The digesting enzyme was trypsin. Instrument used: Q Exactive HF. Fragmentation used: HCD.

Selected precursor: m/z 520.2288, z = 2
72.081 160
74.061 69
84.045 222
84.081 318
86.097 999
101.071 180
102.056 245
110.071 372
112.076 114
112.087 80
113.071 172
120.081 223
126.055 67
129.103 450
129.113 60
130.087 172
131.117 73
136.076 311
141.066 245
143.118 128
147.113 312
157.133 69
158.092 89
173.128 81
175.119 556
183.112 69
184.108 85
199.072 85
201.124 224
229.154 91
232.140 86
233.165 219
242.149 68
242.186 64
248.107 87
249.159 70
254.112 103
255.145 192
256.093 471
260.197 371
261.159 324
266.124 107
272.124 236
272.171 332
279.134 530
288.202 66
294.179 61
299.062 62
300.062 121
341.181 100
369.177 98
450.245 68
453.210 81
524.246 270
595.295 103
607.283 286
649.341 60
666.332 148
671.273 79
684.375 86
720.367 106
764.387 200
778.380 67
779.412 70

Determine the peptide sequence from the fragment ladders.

The uncharged mass of the precursor at m/z 520.2288 (2+) is 1038.443 Da.

Here is the y series, read from the C-terminus and starting from water plus a proton (19.018):
y1 175.119: +156.101 = R
y3 453.210: +278.091 = a gap, perhaps D + Y, or F + M, or M + M(+15.99)
y4 524.246: +71.036 = A
End of the y ladder to MH+: 515.20 = unidentified residues

b-ion series, N-terminus onward, starting at 1.007 (a proton):
b1 84.045: +83.038 = G with the terminal +26.02
b2 141.066: +57.021 = G
b3 256.093: +115.027 = D
b4 369.177: +113.084 = L/I

b 369.177 plus y 524.246 differs from the neutral mass plus two protons by 147.03 = M(+15.99)

That gives [Delta:H(2)C(2)]-GGDLM[Oxidation]A<278.091>R; these steps do not settle the rest. L stands for leucine or isoleucine, which have the same mass.

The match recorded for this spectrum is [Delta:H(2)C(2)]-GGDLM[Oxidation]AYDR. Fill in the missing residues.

The gap of 278.091 is YD, calculated 278.090.
The peptide's calculated mass is 1038.444 Da.

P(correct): 0.85
Annotated peaks: [(84.045, "b1"), (86.097, "L/I immonium"), (112.087, "R-NH3 immonium"), (113.071, "a2"), (129.113, "R immonium"), (136.076, "Y immonium"), (141.066, "b2"), (158.092, "y1-NH3"), (175.119, "y1"), (254.112, "y4-NH3 2+"), (256.093, "b3"), (341.181, "a4"), (369.177, "b4"), (453.210, "y3"), (524.246, "y4"), (607.283, "y5-CH4SO"), (720.367, "y6-CH4SO")]